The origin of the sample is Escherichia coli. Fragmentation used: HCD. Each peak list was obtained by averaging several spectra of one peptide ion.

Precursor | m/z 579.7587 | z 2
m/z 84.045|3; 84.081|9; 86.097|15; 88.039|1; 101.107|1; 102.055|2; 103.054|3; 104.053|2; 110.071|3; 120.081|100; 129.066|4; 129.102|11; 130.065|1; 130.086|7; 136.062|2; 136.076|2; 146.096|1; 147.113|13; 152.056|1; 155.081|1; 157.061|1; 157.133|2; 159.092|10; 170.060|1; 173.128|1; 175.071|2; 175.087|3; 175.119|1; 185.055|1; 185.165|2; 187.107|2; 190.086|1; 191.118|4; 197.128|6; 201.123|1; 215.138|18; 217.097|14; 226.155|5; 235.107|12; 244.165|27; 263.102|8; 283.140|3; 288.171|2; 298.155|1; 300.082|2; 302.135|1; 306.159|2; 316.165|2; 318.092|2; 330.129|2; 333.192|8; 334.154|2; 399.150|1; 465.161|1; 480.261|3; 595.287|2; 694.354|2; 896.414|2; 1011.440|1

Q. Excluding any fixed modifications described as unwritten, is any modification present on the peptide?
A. None.

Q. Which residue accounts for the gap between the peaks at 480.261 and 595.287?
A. Delta = 115.026; match: aspartate (D) (residue mass 115.027).

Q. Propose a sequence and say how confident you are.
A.
1) FDSDVDFWK (confidence 99%)

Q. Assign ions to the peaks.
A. 84.08 [imm K-17], 88.04 [imm D], 101.11 [imm K], 120.08 [imm F], 129.10 [y1-18], 130.09 [y1-17], 147.11 [y1], 159.09 [imm W], 235.11 [a2], 263.10 [b2], 300.08 [int DSD-18], 302.14 [int SDV], 306.16 [int FW-28], 316.17 [y2-17], 318.09 [int DSD], 330.13 [int DVD], 333.19 [y2], 334.15 [int FW], 465.16 [b4], 480.26 [y3], 595.29 [y4], 694.35 [y5], 896.41 [y7], 1011.44 [y8]

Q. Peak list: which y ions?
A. y1, y2, y3, y4, y5, y7 and y8.

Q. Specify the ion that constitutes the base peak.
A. The signal at m/z 120.081 is annotated imm F: the immonium ion of phenylalanine.